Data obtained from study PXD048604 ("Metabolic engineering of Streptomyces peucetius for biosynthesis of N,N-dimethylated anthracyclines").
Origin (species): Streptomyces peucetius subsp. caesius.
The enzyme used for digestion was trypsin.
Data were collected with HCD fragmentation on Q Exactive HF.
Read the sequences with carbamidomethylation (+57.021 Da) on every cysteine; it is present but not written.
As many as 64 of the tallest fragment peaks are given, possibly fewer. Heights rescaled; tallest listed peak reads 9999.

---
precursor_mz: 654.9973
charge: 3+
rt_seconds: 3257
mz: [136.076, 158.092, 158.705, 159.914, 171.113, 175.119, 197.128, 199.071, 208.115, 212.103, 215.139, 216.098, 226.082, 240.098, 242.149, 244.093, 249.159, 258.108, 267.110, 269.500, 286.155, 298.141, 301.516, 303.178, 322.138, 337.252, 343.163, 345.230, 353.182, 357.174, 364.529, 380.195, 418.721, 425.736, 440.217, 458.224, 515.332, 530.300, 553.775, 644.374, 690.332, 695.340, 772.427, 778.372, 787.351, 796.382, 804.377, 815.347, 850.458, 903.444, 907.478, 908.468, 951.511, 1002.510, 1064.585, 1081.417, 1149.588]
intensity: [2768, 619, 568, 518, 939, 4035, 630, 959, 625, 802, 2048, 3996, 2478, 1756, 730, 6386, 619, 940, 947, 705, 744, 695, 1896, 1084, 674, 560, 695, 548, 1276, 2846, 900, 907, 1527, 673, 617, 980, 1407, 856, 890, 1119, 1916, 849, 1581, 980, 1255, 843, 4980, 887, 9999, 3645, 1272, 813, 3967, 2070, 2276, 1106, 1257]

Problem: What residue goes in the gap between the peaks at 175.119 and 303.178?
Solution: The residue matching the gap of 128.059 is glutamine (Q), residue mass 128.059.

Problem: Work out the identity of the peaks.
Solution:
175.12 y1 +R
303.18 y2 +Q
530.30 y4 +NL
690.33 y5 +C
804.38 y6 +N
903.44 y7 +V
1002.51 y8 +V
1149.59 y9 +F
258.11 b2 +EQ
158.09 y1-NH3
286.16 y2-NH3
787.35 y6-NH3
908.47 y15-H2O^2
240.10 b2-H2O
353.18 b3-H2O
695.34 b6-H2O
796.38 b7-H2O
343.16 LDN internal
357.17 QLD internal

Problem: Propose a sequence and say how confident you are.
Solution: EQLDNLTFVVNCNLQR - confident, 99%

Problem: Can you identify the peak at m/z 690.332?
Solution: You are looking at y5 at m/z 690.332, which corresponds to the last 5 residues (CNLQR), charge 1+.